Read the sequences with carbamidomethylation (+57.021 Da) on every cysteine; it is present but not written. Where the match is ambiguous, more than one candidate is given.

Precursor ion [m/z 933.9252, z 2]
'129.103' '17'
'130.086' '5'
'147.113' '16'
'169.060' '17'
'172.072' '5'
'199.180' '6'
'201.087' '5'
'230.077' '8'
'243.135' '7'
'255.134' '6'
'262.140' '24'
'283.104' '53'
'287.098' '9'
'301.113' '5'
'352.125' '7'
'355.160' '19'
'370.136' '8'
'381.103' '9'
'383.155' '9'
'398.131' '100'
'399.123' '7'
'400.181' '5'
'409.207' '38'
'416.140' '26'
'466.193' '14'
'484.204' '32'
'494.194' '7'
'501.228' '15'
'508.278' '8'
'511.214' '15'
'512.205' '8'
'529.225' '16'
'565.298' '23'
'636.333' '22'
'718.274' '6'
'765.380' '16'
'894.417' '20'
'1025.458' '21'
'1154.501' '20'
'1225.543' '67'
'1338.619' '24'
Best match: EGNDLIAEMEEAGVFDK 0.99
Chemical formula: C79H123N19O31S
Monoisotopic mass: 1865.8353 Da
Precursor mass error: +0.3 ppm
Backbone bonds with an ion: 14 of 16
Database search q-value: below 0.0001
Observed mass: 1865.836 Da
Stretches of unproven order: E1-N3
Assigned peaks:
- 129.103: y1-H2O
- 130.086: y1-NH3
- 147.113: y1
- 169.060: b2-H2O
- 172.072: internal GN
- 201.087: internal AE
- 230.077: internal ND
- 262.140: y2
- 283.104: b3-H2O
- 287.098: internal GND
- 301.113: b3
- 398.131: b4-H2O
- 400.181: internal GNDL
- 409.207: y3
- 416.140: b4
- 501.228: a5
- 508.278: y4
- 511.214: b5-H2O
- 529.225: b5
- 565.298: y5
- 636.333: y6
- 765.380: y7
- 894.417: y8
- 1025.458: y9
- 1154.501: y10
- 1225.543: y11
- 1338.619: y12

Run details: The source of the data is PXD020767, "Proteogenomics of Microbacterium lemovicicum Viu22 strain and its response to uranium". Sample from Microbacterium sp. LEw-1055. Experimental condition: strain: Viu22. Protein cleavage by trypsin. What were the spectra measured on? Q Exactive HF.